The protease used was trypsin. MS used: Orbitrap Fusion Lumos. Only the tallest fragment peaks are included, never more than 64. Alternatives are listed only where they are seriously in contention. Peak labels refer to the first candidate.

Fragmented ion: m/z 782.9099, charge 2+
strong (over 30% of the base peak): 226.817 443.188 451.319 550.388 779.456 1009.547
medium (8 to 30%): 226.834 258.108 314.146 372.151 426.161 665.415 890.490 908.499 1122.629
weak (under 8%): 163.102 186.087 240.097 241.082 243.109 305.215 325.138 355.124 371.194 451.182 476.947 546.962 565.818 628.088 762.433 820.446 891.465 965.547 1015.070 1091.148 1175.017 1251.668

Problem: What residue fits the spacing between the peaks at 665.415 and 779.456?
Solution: The gap amounts to 114.041; the matching residue is asparagine (N) at residue mass 114.043.

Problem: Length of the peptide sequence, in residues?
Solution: 11 residues.

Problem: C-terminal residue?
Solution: Lysine (K)

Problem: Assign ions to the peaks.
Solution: [(451.319, "y1"), (550.388, "y2"), (665.415, "y3"), (779.456, "y4"), (908.499, "y5"), (1009.547, "y6"), (1122.629, "y7"), (1251.668, "y8"), (186.087, "b2"), (314.146, "b3"), (443.188, "b4"), (762.433, "y4-NH3"), (890.490, "y5-H2O"), (891.465, "y5-NH3"), (426.161, "b4-NH3"), (240.097, "int QE-H2O"), (243.109, "int NQ"), (258.108, "int QE"), (371.194, "int QEI"), (372.151, "int NQE"), (305.215, "cleaved tag")]

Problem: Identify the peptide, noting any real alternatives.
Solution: ANQEITENDVK(tmtpro) (near certain)

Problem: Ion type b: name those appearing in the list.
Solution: b2, b3 and b4.